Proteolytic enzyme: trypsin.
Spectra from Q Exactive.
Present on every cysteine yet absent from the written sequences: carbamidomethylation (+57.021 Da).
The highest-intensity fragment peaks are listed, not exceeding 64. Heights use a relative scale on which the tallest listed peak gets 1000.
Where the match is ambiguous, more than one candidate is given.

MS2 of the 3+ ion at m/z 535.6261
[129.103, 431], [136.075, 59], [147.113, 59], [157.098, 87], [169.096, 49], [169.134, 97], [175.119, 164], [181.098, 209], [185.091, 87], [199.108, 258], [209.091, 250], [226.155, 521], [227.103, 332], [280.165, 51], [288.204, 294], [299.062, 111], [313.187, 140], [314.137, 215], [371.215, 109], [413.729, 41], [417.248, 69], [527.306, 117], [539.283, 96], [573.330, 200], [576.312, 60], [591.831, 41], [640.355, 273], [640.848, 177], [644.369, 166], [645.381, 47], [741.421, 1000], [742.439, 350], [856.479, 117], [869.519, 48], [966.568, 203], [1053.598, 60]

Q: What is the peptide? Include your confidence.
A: EPVPESPKPAGVEIR [confident, 99%]

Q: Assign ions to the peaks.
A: 129.103 [internal GV-28], 157.098 [internal GV], 169.096 [internal PA], 175.119 [y1], 185.091 [internal SP], 199.108 [a2], 209.091 [b2-18], 226.155 [internal PK], 227.103 [b2], 288.204 [y2], 313.187 [internal SPK], 314.137 [internal PES], 371.215 [y7(2+)], 417.248 [y3], 527.306 [y10(2+)], 539.283 [internal PESPK], 573.330 [y5], 591.831 [y11(2+)], 640.355 [y12(2+)], 644.369 [y6], 741.421 [y7], 869.519 [y8], 966.568 [y9], 1053.598 [y10]

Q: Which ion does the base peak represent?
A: Identity of m/z 741.421: y7 - the last 7 residues (PAGVEIR), charge 1+.